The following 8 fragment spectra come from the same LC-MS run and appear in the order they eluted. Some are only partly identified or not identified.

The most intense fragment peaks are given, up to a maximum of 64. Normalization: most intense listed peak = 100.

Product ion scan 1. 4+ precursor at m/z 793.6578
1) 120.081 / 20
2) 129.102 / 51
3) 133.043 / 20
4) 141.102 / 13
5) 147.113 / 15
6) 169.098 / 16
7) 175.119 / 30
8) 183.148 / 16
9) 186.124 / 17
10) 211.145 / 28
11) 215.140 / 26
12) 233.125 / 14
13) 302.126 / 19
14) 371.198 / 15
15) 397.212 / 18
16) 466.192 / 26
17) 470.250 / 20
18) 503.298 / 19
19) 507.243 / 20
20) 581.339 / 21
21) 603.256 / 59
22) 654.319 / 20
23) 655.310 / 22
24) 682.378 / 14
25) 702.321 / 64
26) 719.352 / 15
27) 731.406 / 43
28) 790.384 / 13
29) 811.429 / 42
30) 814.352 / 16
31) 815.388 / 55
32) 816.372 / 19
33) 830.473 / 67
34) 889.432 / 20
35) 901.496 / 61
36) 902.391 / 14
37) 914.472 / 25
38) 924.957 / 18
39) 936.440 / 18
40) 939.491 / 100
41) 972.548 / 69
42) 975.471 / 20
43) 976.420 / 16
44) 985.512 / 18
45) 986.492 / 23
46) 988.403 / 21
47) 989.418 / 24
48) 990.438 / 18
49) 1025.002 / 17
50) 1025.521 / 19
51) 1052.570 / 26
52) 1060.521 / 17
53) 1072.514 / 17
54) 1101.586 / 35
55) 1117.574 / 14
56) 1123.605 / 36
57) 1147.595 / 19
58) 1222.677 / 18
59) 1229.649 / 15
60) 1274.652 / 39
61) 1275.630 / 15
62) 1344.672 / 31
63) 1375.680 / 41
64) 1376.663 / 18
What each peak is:
| m/z | ion |
|---|---|
| 133.04 | imm C(cam) |
| 175.12 | y1 |
| 183.15 | int(PI-CO) |
| 211.15 | int(PI) |
| 215.14 | int(IT) |
| 302.13 | y4 2+ |
| 371.20 | b3 |
| 397.21 | b7-H2O 2+ |
| 466.19 | y3 |
| 470.25 | b8 2+ |
| 581.34 | b5 |
| 603.26 | y4 |
| 682.38 | b6 |
| 702.32 | y5 |
| 811.43 | b7 |
| 815.39 | y6 |
| 889.43 | y15 2+ |
| 914.47 | y7 |
| 924.96 | y16 2+ |
| 939.49 | b8 |
| 975.47 | y17 2+ |
| 985.51 | y8 |
| 986.49 | y26 3+ |
| 1025.00 | y18 2+ |
| 1052.57 | b9 |
| 1060.52 | y19 2+ |
| 1123.61 | b10 |
| 1222.68 | b11 |
| 1274.65 | y11 |
| 1375.68 | y12 |
Top candidate: DVRPITEQIAVTAGC[Carbamidomethyl]K[Carbamidomethyl]TTTSAVIVHC[Carbamidomethyl]MR (confidence 0.70) / another sequence or form (confidence 0.30)
Neutral mass: 3170.602 Da

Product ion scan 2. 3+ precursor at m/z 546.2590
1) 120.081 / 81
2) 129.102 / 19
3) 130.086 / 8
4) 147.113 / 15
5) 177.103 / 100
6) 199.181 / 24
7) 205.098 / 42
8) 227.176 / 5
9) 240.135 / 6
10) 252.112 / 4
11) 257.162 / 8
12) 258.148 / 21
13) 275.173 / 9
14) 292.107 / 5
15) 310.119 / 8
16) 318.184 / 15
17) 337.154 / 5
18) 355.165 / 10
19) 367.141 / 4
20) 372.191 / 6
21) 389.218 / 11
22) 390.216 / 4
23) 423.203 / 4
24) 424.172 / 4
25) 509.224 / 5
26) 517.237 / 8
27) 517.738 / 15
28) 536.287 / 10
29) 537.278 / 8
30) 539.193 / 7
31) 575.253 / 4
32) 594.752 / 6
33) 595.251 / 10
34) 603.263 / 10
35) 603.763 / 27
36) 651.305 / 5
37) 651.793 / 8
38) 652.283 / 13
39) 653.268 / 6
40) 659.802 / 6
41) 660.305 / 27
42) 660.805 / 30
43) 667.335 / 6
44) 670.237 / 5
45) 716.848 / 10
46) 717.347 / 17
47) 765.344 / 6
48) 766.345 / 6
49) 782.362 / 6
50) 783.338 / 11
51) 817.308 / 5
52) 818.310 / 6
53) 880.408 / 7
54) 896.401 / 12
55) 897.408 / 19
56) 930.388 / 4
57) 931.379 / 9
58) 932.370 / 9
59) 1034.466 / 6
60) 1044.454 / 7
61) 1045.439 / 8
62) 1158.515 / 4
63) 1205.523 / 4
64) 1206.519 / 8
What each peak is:
| m/z | ion |
|---|---|
| 120.08 | imm F |
| 129.10 | y1-H2O |
| 130.09 | y1-NH3 |
| 147.11 | y1 |
| 177.10 | a2 |
| 199.18 | int(LI-CO) |
| 205.10 | b2 |
| 227.18 | int(LI) |
| 252.11 | int(HN) |
| 257.16 | y2-H2O |
| 258.15 | y2-NH3 |
| 275.17 | y2 |
| 310.12 | int(GDH) |
| 318.18 | b3 |
| 367.14 | int(DHN) |
| 372.19 | y3-NH3 |
| 389.22 | y3 |
| 423.20 | int(IGDH) |
| 517.24 | y8 2+ |
| 517.74 | y8 2+ iso1 |
| 536.29 | y4 |
| 594.75 | y10-NH3 2+ |
| 595.25 | y10-NH3 2+ iso1 |
| 603.26 | y10 2+ |
| 603.76 | y10 2+ iso1 |
| 659.80 | y11 2+ |
| 660.31 | y11 2+ iso1 |
| 660.81 | y11 2+ iso2 |
| 667.34 | y5 |
| 765.34 | y6-NH3 |
| 766.35 | y6-NH3 iso1 |
| 782.36 | y6 |
| 896.40 | y7 |
| 897.41 | y7 iso1 |
| 1205.52 | y10 |
| 1206.52 | y10 iso1 |
Top candidate: GFLIGDHNDMFNQK selected as M+1 (confidence 0.99)
Chemical formula: C72H106N20O22S
Calculated monoisotopic mass: 1634.7511 Da
Bonds covered: 11 of 13
Protein: Glucokinase regulatory protein (Gckr, Q91X44)
Neutral mass: 1635.755 Da (M+1 peak)

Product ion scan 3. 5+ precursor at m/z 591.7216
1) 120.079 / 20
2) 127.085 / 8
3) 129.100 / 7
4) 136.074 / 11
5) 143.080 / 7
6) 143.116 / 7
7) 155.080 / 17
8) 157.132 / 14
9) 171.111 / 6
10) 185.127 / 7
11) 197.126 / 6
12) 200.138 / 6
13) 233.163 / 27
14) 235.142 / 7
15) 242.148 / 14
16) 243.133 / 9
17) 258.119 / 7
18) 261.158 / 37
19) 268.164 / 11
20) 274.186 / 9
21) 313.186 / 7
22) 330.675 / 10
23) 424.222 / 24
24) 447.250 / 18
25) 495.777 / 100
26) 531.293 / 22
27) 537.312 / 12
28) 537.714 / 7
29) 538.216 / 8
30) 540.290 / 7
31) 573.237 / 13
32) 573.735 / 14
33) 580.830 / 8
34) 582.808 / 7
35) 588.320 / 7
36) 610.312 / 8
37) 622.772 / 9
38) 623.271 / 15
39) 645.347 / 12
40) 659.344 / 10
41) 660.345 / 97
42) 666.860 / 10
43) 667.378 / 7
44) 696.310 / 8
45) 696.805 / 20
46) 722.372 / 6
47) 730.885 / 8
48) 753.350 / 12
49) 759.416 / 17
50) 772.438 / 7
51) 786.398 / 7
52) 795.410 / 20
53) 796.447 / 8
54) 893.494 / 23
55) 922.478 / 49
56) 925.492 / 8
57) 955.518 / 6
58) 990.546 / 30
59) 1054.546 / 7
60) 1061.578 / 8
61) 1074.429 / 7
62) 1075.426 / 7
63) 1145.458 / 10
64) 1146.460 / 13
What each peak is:
| m/z | ion |
|---|---|
| 143.08 | b2 |
| 242.15 | b3 |
| 268.16 | int(VAP) |
| 274.19 | y2 |
| 313.19 | b4 |
| 447.25 | y7 2+ |
| 495.78 | y8 2+ |
| 531.29 | y9 2+ |
| 540.29 | y4 |
| 580.83 | y10 2+ |
| 582.81 | b12-NH3 2+ |
| 588.32 | parent-NH3 5+ |
| 645.35 | y11 2+ |
| 796.45 | y6 |
| 893.49 | y7 |
| 922.48 | y16-NH3 2+ |
| 990.55 | y8 |
| 1061.58 | y9 |
Top candidate: AAVAWEAGKPLSIEEIEVAPPK[Carbamidomethyl]AHEVR (confidence 0.35) / another sequence or form (confidence 0.65)
Neutral mass: 2953.572 Da

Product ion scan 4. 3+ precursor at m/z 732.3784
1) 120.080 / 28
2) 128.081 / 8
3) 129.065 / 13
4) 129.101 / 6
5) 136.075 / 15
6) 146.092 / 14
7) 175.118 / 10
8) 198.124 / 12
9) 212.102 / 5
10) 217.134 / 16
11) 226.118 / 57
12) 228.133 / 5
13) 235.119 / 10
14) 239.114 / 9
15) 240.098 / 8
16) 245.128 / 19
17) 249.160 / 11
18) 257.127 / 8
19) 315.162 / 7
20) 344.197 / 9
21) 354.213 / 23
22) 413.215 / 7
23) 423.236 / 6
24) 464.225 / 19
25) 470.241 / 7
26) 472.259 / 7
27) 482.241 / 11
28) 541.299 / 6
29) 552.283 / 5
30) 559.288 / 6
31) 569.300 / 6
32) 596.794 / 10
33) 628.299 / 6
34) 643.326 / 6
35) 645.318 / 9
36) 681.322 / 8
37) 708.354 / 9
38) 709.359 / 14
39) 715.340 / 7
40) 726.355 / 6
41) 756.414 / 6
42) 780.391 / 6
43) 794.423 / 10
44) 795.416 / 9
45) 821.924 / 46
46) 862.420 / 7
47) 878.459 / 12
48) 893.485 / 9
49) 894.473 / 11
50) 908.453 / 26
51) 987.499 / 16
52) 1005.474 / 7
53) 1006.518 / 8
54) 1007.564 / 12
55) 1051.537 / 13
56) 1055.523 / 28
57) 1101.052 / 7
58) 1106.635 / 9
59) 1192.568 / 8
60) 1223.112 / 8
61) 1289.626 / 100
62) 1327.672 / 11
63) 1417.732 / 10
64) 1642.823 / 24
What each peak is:
| m/z | ion |
|---|---|
| 136.08 | imm Y |
| 175.12 | y1 |
| 249.16 | a2 |
| 643.33 | y5 |
| 756.41 | y6 |
| 893.49 | y16-H2O 2+ |
| 908.45 | b8-NH3 |
| 1327.67 | y12 |
Top candidate: IYN[Deamidated]SIYIGSQDALIAHYPR (confidence 0.40) / IYNSIYIGSQDALIAHYPR selected as M+1 (confidence 0.05) / another sequence or form (confidence 0.55)
Neutral mass: 2194.113 Da

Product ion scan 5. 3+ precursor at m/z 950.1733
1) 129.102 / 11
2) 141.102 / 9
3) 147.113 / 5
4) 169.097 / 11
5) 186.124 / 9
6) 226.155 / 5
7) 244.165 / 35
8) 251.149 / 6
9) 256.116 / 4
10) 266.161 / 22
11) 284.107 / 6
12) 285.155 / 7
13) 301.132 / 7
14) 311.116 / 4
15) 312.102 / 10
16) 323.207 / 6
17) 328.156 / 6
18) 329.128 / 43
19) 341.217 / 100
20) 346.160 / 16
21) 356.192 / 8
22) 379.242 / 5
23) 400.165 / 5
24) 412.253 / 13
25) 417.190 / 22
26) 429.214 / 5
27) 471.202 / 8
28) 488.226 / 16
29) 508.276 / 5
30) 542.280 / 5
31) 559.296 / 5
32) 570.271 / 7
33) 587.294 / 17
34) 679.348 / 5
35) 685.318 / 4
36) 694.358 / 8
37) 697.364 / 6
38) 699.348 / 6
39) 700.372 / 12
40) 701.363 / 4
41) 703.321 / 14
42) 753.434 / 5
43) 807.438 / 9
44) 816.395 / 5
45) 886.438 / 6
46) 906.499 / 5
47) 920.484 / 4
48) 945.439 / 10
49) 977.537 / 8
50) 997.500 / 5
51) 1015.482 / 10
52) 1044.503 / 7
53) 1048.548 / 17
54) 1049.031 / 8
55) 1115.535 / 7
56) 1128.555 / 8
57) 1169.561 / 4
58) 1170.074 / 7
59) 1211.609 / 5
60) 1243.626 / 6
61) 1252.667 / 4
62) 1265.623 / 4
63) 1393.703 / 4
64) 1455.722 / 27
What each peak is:
| m/z | ion |
|---|---|
| 129.10 | y1-H2O |
| 141.10 | int(AP-CO) |
| 147.11 | y1 |
| 169.10 | int(AP) |
| 226.16 | y2-H2O |
| 244.17 | y2 |
| 251.15 | int(LH) |
| 266.16 | int(HK) |
| 323.21 | y3-H2O |
| 329.13 | b2-NH3 |
| 341.22 | y3 |
| 346.16 | b2 |
| 379.24 | int(LHK) |
| 400.17 | b3-NH3 |
| 412.25 | y4 |
| 417.19 | b3 |
| 429.21 | int(LWE) |
| 471.20 | b4-NH3 |
| 488.23 | b4 |
| 559.30 | a5 |
| 570.27 | b5-NH3 |
| 587.29 | b5 |
| 697.36 | b11 2+ |
| 700.37 | b6 |
| 997.50 | b8-H2O |
| 1048.55 | b17 2+ |
| 1265.62 | b10 |
Top candidate: C[Carbamidomethyl]K[Carbamidomethyl]AAVLWELHKPFTIEDIEVAPPK (confidence 0.55) / [Carbamidomethyl]-C[Carbamidomethyl]KAAVLWELHKPFTIEDIEVAPPK (confidence 0.20) / another sequence or form (confidence 0.25)
Localization is not certain.
Neutral mass: 2847.498 Da

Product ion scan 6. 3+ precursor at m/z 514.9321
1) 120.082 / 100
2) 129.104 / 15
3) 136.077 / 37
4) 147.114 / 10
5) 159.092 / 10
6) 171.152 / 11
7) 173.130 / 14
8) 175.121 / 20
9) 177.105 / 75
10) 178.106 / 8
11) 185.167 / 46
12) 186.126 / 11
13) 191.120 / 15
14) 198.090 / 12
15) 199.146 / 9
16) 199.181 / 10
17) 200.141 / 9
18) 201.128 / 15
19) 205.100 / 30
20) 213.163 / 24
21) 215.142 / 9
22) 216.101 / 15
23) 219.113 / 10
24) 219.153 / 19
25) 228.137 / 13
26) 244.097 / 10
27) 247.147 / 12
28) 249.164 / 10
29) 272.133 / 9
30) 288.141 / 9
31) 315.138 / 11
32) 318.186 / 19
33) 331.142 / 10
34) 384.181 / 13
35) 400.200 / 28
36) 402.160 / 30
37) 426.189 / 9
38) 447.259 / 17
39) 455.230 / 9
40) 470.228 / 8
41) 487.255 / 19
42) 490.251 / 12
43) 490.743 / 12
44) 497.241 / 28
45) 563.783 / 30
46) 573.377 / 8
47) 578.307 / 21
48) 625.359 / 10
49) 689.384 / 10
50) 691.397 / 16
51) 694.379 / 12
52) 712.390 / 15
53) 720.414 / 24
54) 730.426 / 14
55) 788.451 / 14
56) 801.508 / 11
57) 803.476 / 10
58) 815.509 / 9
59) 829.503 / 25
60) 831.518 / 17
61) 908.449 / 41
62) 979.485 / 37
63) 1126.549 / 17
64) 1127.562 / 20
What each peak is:
| m/z | ion |
|---|---|
| 120.08 | imm F |
| 129.10 | y1-H2O |
| 147.11 | y1 |
| 177.11 | a2 |
| 178.11 | a2 iso1 |
| 205.10 | b2 |
| 318.19 | b3 |
| 447.26 | y3 |
| 490.25 | y8 2+ |
| 563.78 | y9 2+ |
| 578.31 | y4 |
| 691.40 | y5 |
| 908.45 | y7 |
| 979.49 | y8 |
| 1126.55 | y9 |
| 1127.56 | y9 iso1 |
Top candidate: GFLVFAGC[Carbamidomethyl]LMK[Carbamidomethyl]DK (confidence 0.70) / another sequence or form (confidence 0.30)
Neutral mass: 1541.774 Da

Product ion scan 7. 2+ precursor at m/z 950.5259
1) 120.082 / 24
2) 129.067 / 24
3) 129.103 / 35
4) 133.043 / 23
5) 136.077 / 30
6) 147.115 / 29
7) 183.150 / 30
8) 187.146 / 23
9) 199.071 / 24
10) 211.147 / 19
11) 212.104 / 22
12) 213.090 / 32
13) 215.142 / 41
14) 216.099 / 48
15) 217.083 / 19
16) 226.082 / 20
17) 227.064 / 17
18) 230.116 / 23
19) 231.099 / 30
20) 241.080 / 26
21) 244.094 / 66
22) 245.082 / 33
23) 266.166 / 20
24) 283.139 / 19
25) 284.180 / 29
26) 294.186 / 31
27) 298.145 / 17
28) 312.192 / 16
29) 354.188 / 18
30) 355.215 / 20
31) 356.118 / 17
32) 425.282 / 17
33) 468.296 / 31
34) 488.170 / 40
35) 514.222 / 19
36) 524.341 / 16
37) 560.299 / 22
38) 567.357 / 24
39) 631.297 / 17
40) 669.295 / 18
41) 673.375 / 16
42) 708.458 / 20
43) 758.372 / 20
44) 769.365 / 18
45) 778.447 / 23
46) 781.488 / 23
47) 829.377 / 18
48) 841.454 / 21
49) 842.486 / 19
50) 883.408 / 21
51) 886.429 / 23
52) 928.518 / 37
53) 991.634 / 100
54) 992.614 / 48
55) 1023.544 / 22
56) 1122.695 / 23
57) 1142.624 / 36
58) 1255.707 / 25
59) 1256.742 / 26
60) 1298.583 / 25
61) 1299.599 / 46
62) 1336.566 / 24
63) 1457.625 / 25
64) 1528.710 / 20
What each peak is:
| m/z | ion |
|---|---|
| 129.10 | y1-H2O |
| 147.12 | y1 |
| 212.10 | b2-H2O |
| 213.09 | b2-NH3 |
| 230.12 | b2 |
| 283.14 | b3-H2O |
| 514.22 | b5-NH3 |
| 673.38 | y6 |
| 928.52 | y9 |
| 1142.62 | y11 |
| 1255.71 | y12 |
Top candidate: QTAETLLTLSPAEVANLK selected as M+1 (confidence 0.55) / another sequence or form (confidence 0.45)
Neutral mass: 1899.037 Da (M+1 peak)

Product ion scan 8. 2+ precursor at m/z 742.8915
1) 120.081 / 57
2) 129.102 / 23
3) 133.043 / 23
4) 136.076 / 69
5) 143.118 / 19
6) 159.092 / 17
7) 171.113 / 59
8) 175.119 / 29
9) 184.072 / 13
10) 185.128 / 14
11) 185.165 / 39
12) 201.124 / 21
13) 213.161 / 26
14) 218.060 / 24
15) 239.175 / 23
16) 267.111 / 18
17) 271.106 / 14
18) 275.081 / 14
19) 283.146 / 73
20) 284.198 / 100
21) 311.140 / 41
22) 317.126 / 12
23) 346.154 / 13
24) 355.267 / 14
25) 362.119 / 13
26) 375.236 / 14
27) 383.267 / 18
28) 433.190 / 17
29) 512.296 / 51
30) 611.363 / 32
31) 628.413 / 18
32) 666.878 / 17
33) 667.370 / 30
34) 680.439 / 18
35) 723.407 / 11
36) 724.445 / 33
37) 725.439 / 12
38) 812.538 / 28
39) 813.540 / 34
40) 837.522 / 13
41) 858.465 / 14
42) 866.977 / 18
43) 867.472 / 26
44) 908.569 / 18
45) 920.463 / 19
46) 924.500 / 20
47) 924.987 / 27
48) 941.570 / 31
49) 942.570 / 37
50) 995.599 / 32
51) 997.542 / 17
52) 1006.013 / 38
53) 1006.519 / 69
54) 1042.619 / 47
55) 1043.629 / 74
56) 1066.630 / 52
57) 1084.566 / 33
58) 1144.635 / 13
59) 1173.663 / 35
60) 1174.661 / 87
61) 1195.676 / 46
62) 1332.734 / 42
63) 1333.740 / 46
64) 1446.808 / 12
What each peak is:
| m/z | ion |
|---|---|
| 120.08 | imm F |
| 136.08 | imm Y |
| 175.12 | y1 |
| 283.15 | a2 |
| 311.14 | b2 |
| 813.54 | y7 |
| 942.57 | y8 |
| 1043.63 | y9 |
| 1174.66 | y10 |
Top candidate: FYMTEAIQ[Deamidated]LIVR (confidence 0.25) / another sequence or form (confidence 0.75)
Neutral mass: 1483.768 Da

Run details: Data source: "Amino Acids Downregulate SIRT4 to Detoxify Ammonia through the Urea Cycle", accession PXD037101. organism=Mus musculus. Conditions of this sample: material: liver; extract: carbamyl-lysine peptide immunoenrichment. The enzyme used for digestion was trypsin. The spectra come from Orbitrap Fusion Lumos, and fragmentation was by HCD.